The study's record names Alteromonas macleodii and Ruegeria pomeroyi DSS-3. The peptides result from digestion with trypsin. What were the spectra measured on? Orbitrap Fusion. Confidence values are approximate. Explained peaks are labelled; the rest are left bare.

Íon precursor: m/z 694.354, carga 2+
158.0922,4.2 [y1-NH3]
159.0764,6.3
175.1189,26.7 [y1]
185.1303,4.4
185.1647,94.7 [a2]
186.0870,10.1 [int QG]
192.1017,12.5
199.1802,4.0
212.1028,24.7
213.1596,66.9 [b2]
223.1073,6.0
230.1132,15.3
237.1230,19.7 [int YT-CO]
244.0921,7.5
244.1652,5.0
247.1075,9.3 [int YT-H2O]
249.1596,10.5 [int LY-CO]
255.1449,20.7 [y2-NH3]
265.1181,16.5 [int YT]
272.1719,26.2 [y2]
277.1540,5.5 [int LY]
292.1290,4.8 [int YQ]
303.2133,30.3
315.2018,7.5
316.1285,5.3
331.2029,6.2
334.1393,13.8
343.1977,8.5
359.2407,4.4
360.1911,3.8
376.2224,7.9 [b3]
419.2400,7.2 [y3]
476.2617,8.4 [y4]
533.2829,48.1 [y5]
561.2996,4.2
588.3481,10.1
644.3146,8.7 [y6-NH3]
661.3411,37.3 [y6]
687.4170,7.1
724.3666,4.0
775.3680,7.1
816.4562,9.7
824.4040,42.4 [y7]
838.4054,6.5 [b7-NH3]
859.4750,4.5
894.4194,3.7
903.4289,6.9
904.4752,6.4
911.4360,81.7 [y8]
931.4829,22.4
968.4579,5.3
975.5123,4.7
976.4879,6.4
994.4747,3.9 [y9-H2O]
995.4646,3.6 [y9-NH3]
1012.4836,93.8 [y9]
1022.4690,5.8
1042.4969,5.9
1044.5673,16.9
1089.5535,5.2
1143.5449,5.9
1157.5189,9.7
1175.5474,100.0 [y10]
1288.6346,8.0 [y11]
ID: VLYTSYQGGFPR
Assignment confidence: secure
Next best: none close
PTMs: none
Calculated mass: 1386.6932 Da
Explained intensity: 71%
Backbone bonds with an ion: 11 of 11
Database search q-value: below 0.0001
Protein match: Tol-Pal system protein TolB (tolB, Q5LNU4)
Protein positions: 219-230
Species: Ruegeria pomeroyi